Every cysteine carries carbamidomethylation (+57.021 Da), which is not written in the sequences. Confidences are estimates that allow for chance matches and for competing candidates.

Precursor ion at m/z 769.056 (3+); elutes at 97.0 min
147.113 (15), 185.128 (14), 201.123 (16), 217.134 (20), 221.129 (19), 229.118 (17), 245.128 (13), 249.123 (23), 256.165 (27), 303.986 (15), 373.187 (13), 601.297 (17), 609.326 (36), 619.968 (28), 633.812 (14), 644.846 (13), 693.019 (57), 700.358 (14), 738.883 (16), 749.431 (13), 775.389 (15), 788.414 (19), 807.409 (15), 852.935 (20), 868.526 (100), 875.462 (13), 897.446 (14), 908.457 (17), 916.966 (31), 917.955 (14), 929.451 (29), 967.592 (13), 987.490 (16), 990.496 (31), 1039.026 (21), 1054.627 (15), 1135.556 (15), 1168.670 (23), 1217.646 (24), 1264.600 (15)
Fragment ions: y1 147.11, y6 775.39, y10 1135.56, y11 1264.60, y13^2 738.88, y14^2 788.41, y15^2 852.94, y16^2 916.97, y17^2 990.50, y18^2 1039.03, y18^3 693.02, b2 229.12, b5 601.30, y16-17^2 908.46, a2 201.12, int. PFQ 373.19
Proposed peptide: LDPFQEVVLESSSVDELRDK (high, 99%)
Mods: none | Calculated monoisotopic mass: 2304.1485 Da | Share of listed intensity explained: 39% | Bonds covered: 10 of 19 | Neutral mass: 2304.146 Da | Residues whose order the peaks leave open: L1-D2, V8-L9, S11-V14, D15-D19
Apparently also in the isolation window: ALALNSVPLQLELR [z=2] - b2 185.13, b3 256.17, y7 868.53, y8 967.59, y9 1054.63, y10 1168.67

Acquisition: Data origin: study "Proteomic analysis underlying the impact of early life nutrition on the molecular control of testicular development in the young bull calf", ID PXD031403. Sample from Bos taurus. Sample conditions: material: testes parenchyma. Digestion protease: trypsin. Spectra were acquired by HCD fragmentation; the instrument was Q Exactive.